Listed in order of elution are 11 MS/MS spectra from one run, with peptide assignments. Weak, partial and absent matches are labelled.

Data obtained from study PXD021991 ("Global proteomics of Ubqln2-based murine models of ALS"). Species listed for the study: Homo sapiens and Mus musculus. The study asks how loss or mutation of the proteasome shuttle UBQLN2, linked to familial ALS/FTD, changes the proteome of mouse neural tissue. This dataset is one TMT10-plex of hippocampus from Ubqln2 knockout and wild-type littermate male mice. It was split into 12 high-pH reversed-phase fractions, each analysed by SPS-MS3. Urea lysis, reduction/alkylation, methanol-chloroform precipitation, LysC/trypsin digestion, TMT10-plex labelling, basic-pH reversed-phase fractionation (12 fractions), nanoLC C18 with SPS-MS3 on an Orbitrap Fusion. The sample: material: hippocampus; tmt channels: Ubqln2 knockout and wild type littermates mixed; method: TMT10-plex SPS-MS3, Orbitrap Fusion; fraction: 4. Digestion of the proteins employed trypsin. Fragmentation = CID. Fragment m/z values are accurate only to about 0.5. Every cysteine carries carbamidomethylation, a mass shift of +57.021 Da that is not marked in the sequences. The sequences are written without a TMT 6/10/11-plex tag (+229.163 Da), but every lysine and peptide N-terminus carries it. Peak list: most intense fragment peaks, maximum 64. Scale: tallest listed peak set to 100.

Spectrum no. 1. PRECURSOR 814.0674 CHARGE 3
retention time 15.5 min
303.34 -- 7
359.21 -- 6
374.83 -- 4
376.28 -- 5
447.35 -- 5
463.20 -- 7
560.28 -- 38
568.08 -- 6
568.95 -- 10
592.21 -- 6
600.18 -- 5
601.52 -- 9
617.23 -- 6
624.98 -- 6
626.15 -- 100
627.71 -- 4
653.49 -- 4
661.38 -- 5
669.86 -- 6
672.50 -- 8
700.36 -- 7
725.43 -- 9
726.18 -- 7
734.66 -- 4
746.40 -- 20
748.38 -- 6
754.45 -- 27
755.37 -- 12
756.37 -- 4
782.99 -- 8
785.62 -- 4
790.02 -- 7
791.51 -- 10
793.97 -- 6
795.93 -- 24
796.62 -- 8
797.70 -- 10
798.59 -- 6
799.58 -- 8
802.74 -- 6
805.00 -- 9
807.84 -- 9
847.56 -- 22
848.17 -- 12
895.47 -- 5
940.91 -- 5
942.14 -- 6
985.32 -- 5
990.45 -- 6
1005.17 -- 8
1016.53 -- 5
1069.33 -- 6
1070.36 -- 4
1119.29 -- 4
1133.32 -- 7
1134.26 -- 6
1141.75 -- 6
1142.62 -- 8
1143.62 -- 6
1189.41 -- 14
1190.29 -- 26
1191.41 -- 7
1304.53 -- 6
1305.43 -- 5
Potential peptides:
1. RQHNQLEDAQEDSVQEGAR via the M+1 peak (99%)
Modified residues: only the fixed ones
Formula: C95[13C]4H160N33[15N]O38
Cleavages seen: 10 of 18
Protein's organism: Mus musculus
Identified fragments: 626.15 is b8(2+), 560.28 is y5, 847.56 is b12(2+), 746.40 is y7, 1189.41 is y11, 807.84 is parent-H2O(3+), 725.43 is b10(2+), 790.02 is b11(2+), 1133.32 is b18(2+), 303.34 is y3, 990.45 is y9, 748.38 is b4-NH3, 1304.53 is y12, 1305.43 is y12 13C, 447.35 is b5(2+), 661.38 is b9(2+)

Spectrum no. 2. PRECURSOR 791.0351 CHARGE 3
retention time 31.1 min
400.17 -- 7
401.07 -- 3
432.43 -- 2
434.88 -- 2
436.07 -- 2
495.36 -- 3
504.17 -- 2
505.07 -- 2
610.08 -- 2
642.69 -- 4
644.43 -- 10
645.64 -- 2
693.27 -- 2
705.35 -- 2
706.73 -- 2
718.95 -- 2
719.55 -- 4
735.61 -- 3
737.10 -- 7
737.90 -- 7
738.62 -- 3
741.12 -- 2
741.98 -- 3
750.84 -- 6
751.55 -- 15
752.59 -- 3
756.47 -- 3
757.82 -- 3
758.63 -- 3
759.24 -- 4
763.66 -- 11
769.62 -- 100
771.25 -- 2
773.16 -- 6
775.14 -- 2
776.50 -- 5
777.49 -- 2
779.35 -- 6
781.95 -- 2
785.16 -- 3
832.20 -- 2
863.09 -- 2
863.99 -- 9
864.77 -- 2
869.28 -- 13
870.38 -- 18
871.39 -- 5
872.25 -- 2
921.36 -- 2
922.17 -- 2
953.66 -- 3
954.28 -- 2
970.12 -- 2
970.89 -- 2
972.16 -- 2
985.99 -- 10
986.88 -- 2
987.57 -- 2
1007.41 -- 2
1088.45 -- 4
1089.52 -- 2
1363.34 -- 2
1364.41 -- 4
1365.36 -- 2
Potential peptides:
1. TTPDGSIGEM[Oxidation]EHPEN[Deamidated]EPAGR via the M+1 peak (35%)
2. none of these (65%)
Identified fragments: 870.38 is y8, 985.99 is b16(2+), 644.43 is b4 or y6, 863.99 is y16(2+) or b14(2+), 400.17 is y4, 750.84 is b12(2+), 871.39 is y8 13C, 970.12 is y18(2+)

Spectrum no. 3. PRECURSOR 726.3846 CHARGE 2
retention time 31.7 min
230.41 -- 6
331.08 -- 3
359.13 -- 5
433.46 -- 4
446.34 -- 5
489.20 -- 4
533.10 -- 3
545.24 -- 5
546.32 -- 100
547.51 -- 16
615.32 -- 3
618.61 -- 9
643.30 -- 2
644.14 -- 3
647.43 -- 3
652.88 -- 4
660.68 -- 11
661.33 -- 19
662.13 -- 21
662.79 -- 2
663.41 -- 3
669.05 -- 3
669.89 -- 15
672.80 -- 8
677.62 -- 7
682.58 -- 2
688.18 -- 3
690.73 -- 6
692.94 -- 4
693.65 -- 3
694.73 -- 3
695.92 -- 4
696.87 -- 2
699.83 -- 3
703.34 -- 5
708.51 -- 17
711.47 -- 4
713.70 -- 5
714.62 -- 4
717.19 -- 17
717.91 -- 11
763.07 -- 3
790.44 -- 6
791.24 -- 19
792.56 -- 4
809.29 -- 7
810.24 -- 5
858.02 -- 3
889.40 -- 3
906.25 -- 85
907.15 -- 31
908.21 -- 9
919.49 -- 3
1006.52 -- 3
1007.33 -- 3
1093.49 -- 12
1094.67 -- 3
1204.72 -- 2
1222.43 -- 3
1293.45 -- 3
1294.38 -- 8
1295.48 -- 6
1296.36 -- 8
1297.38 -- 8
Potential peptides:
1. ESSEEN[Deamidated]GKL (99%)
Modified residues: deamidation on N6
Formula: C55[13C]8H104N12[15N]2O24
Cleavages seen: 8 of 8
Identified fragments: 546.32 is y3, 906.25 is b6, 907.15 is b6 13C, 662.13 is b4, 661.33 is y4, 791.24 is b5, 717.19 is parent-H2O(2+), 547.51 is y3 13C, 1093.49 is y8, 660.68 is b8(2+), 790.44 is y5, 359.13 is b1, 446.34 is b2, 489.20 is y2, 919.49 is y6, 533.10 is b3, 889.40 is b6-NH3, 1094.67 is y8 13C, 1006.52 is y7, 643.30 is y4-H2O

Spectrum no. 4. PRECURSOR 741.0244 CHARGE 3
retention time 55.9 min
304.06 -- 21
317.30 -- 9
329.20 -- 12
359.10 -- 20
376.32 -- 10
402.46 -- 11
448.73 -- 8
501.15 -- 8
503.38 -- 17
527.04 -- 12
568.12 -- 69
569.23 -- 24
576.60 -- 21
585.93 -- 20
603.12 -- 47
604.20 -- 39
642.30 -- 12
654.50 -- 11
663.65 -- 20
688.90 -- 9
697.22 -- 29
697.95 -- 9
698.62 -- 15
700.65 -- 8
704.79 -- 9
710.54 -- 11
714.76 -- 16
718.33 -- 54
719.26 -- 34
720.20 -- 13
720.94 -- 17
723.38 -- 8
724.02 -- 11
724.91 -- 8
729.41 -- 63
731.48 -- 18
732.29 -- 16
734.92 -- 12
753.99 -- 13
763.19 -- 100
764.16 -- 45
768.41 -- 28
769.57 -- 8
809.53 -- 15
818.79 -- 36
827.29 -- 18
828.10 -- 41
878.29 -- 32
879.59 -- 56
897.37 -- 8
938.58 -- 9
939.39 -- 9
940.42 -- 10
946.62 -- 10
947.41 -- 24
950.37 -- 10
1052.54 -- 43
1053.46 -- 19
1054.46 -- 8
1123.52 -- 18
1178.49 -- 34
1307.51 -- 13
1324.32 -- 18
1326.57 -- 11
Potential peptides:
1. SGETN[Deamidated]GYLDGTQAEPAAGPR (90%)
Modified residues: deamidation on N5
Formula: C90[13C]4H146N25[15N]O36
Cleavages seen: 11 of 19
Protein's organism: Mus musculus
Identified fragments: 763.19 is b13(2+), 568.12 is y6, 718.33 is b12-H2O(2+), 1052.54 is b8, 697.22 is y7, 768.41 is y8, 569.23 is y6 13C, 663.65 is b11(2+), 1053.46 is b8 13C, 827.29 is b14(2+), 503.38 is b3, 809.53 is y16(2+), 753.99 is b13-H2O(2+), 1307.51 is b11-H2O, 329.20 is y3, 939.39 is b7, 317.30 is b1, 723.38 is y14(2+), 769.57 is y8 13C, 448.73 is y9(2+)

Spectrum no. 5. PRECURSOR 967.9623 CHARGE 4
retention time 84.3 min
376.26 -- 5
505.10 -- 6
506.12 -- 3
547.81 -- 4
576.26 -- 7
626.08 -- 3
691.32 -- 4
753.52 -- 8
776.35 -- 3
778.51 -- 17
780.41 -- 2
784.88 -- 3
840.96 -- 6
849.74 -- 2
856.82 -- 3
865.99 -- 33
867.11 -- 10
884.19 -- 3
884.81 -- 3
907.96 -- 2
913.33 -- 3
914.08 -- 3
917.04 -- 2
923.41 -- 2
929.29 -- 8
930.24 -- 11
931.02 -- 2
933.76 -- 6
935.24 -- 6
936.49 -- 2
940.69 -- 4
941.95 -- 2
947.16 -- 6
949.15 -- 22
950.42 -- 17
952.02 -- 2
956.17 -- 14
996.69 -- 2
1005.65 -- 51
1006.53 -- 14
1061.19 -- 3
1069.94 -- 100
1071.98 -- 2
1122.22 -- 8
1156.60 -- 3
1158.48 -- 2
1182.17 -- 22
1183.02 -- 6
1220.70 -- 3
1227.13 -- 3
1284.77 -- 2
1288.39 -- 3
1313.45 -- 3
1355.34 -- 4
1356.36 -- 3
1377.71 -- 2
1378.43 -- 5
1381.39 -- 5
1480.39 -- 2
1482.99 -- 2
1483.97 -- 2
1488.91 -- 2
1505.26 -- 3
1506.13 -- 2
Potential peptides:
1. LQGEHSQN[Deamidated]GEEEEAEIQPQPDGEESISDAEK (55%)
2. LQGEHSQNGEEEEAEIQPQPDGEESISDAEK via the M+1 peak (25%)
3. none of these (20%)
Deamidation and a 13C precursor both add about 1 Da.
Identified fragments under the best match: 1069.94 is b17(2+), 1005.65 is b16(2+), 865.99 is y14(2+), 1182.17 is b19(2+), 949.15 is b15(2+), 778.51 is y5, 930.24 is y15(2+), 576.26 is y3, 376.26 is y1, 691.32 is y4, 776.35 is b5-H2O

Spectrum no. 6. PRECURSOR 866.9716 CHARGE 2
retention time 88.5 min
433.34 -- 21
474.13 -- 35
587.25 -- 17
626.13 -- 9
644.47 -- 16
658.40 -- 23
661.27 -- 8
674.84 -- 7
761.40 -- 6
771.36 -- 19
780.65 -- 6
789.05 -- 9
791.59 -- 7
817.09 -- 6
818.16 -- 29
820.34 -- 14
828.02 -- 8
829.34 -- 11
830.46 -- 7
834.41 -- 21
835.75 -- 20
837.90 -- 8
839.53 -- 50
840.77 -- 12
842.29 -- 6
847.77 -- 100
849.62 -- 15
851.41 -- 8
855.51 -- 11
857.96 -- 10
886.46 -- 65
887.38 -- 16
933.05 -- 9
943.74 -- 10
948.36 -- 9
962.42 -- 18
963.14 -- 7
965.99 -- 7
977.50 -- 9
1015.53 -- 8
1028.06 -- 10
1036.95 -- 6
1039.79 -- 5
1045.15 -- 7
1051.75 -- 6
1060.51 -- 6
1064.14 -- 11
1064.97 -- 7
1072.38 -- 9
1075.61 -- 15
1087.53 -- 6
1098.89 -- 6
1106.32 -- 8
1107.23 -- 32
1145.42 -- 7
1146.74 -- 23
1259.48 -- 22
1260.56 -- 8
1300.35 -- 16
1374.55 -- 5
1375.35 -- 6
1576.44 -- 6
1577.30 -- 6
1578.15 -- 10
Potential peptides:
1. EDIAIN[Deamidated]GEVEGK (99%)
Modified residues: deamidation on N6
Formula: C69[13C]8H127N15[15N]2O27
Cleavages seen: 8 of 11
Protein's organism: Mus musculus
Identified fragments: 847.77 is y6, 886.46 is b6, 474.13 is b2, 1146.74 is y9, 658.40 is b4, 1259.48 is y10, 433.34 is y2, 771.36 is b5, 962.42 is y7, 587.25 is b3, 887.38 is b6 13C, 644.47 is y4-NH3, 1075.61 is y8, 829.34 is y6-H2O, 857.96 is parent-H2O(2+), 1072.38 is b8, 661.27 is y4, 1260.56 is y10 13C, 1375.35 is y11 13C, 1374.55 is y11

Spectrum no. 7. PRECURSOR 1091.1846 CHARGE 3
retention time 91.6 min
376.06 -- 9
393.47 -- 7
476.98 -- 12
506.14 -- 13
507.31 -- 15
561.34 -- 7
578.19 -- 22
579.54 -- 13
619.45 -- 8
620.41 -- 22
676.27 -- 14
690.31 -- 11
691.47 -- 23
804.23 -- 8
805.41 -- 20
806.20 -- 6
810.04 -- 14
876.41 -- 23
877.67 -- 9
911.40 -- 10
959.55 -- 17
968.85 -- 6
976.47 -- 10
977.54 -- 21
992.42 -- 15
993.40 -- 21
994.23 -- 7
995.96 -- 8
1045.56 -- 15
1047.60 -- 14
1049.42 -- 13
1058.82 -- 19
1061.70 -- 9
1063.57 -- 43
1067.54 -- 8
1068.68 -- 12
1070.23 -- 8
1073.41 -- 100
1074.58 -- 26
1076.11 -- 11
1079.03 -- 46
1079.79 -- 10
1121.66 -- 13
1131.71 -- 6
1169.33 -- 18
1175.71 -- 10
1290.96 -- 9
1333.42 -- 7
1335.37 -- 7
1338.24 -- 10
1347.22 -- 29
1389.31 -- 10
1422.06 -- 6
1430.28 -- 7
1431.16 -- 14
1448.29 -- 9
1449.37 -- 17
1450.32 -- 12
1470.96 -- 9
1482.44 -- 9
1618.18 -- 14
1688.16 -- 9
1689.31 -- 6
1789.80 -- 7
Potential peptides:
1. TTDEGTSNNGENPAATMTEQGEDITTK via the M+1 peak (98%)
Modified residues: only the fixed ones
Formula: C126[13C]8H218N34[15N]2O56S
Cleavages seen: 12 of 26
Protein's organism: Mus musculus
Identified fragments: 1347.22 is b24(2+), 691.47 is y4, 578.19 is y3, 1449.37 is b12, 959.55 is y16-H2O(2+), 992.42 is y7, 676.27 is b4, 1450.32 is b12 13C, 1076.11 is b19(2+), 1338.24 is b24-H2O(2+), 911.40 is y15(2+), 1175.71 is y20(2+), 1061.70 is y18(2+), 376.06 is y1, 1470.96 is y26(2+), 1290.96 is b23(2+), 1448.29 is b26(2+), 1335.37 is b11, 1789.80 is b16, 968.85 is y16(2+)

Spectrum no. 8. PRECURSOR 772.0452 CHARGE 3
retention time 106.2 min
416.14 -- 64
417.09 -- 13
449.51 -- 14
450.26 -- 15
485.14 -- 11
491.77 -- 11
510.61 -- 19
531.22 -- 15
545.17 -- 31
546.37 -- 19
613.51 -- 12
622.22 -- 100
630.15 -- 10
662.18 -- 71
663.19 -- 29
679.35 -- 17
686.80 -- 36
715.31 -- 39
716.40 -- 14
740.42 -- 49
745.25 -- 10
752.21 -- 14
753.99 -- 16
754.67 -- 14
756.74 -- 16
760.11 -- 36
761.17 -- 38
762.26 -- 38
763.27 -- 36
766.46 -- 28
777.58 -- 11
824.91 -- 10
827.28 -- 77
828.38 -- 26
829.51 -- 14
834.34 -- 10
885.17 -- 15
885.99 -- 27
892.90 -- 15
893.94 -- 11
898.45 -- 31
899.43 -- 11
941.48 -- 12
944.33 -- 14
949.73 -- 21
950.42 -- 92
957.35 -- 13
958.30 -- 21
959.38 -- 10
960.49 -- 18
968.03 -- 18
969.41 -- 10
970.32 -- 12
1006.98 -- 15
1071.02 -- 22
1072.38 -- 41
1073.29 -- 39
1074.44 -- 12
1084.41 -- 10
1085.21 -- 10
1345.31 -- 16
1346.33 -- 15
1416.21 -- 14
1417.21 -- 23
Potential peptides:
1. AEDGILEN[Deamidated]GTDAHVMDLQR (95%)
Modified residues: deamidation on N8
Formula: C93[13C]4H157N26[15N]O36S
Cleavages seen: 11 of 18
Identified fragments: 622.22 is y11(2+), 950.42 is b16(2+), 827.28 is b14(2+), 662.18 is y5, 416.14 is y3, 1072.38 is b8, 715.31 is b5, 761.17 is y6, 898.45 is y7, 545.17 is b3, 663.19 is y5 13C, 679.35 is y12(2+), 531.22 is y4, 716.40 is b5 13C, 957.35 is b7, 417.09 is y3 13C, 899.43 is y7 13C, 777.58 is b13(2+), 485.14 is y8(2+), 969.41 is y8, 1084.41 is y9

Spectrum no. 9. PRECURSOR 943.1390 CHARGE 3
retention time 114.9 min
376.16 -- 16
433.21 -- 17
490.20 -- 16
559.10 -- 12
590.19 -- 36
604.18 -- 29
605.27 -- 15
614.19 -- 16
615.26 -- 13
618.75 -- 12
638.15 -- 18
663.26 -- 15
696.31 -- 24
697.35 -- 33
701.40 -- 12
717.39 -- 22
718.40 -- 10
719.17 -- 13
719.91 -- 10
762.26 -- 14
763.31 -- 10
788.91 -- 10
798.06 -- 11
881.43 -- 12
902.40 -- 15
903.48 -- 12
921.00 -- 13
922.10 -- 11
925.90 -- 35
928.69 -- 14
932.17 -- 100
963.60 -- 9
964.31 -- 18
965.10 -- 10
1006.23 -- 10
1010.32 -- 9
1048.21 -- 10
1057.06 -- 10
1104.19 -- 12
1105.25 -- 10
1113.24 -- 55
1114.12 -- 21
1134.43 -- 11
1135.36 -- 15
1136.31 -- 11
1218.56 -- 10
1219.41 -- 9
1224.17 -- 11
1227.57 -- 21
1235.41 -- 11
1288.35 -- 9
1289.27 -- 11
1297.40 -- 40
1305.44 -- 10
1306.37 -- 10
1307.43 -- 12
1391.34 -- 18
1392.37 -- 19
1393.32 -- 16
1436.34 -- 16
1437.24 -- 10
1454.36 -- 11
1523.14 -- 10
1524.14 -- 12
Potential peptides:
1. N[Deamidated]GLVSSCSVTGVMSDNSGQLNNK (95%)
Modified residues: deamidation on N1
Formula: C109[13C]8H197N31[15N]2O43S2
Cleavages seen: 12 of 22
Identified fragments: 604.18 is y3, 696.31 is b12(2+), 717.39 is y4, 614.19 is b4, 376.16 is y1, 490.20 is y2, 605.27 is y3 13C, 902.40 is y6, 762.26 is b13(2+), 719.17 is y11(2+), 701.40 is b5, 1134.43 is b9, 1235.41 is b10, 718.40 is y4 13C, 1218.56 is y9, 1306.37 is y10 13C, 1305.44 is y10, 1219.41 is y9 13C, 963.60 is b17(2+)

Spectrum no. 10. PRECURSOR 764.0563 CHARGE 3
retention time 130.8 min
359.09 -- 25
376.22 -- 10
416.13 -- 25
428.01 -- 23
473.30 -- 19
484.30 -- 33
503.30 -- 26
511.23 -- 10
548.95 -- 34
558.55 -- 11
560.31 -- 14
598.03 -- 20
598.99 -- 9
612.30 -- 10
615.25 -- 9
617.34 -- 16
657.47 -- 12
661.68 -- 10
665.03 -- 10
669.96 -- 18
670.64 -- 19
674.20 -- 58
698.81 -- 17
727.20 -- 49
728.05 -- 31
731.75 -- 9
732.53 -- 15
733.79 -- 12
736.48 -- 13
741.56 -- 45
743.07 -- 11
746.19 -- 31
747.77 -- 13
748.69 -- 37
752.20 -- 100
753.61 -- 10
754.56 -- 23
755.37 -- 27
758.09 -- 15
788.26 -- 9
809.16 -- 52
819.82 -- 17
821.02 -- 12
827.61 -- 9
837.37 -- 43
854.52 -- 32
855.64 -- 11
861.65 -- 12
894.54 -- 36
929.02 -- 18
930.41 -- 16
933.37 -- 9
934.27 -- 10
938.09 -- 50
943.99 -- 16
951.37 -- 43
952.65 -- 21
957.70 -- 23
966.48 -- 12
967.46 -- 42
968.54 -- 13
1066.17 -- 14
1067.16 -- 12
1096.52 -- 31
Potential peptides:
1. APITELLEQN[Deamidated]GGYGNSGPSR (40%)
2. none of these (60%)
Identified fragments: 674.20 is y7, 809.16 is b13(2+), 938.09 is b16(2+), 727.20 is b12(2+), 741.56 is b5, 837.37 is y8, 951.37 is y10, 967.46 is b7, 894.54 is b15(2+) or y9, 854.52 is b6, 1096.52 is b8, 503.30 is y5, 416.13 is y4, 359.09 is y3, 598.03 is y12(2+), 670.64 is b10(2+), 698.81 is b11(2+), 617.34 is y6, 758.09 is parent-H2O(3+), 968.54 is b7 13C, 966.48 is b17(2+), 855.64 is b6 13C, 511.23 is b3, 612.30 is b4

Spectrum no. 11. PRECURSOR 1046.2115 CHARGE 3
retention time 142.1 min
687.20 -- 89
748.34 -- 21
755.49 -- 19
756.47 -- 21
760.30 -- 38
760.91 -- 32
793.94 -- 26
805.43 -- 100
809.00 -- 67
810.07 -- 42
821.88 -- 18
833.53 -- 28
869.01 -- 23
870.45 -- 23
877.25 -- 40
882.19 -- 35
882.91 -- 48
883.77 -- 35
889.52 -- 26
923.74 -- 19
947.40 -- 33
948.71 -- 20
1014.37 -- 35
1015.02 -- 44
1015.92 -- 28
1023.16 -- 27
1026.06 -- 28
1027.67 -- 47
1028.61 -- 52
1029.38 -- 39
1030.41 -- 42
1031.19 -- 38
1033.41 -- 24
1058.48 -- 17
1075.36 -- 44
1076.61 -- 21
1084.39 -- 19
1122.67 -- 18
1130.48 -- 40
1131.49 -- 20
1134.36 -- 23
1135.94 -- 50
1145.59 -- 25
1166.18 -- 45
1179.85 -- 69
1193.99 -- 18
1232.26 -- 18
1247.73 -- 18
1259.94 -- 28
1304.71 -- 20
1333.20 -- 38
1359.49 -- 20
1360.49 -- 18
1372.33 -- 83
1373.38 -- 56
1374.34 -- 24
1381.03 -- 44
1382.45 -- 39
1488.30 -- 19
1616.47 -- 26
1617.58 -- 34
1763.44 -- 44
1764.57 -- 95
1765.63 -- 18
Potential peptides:
1. QGIQVNSQFQQEFPSLQAAGDQEK via the M+1 peak (90%)
Modified residues: only the fixed ones
Formula: C131[13C]8H217N35[15N]2O45
Cleavages seen: 11 of 23
Protein's organism: Mus musculus
Identified fragments: 805.43 is y5, 1372.33 is y11, 809.00 is b12(2+), 1373.38 is y11 13C, 882.91 is b13(2+), 1166.18 is b19(2+), 1075.36 is y8, 1130.48 is b18(2+), 760.30 is y12(2+), 947.40 is y7, 1616.47 is b12, 1134.36 is y18(2+), 748.34 is y4, 1359.49 is b10, 1304.71 is y21(2+), 1084.39 is b8, 1360.49 is b10 13C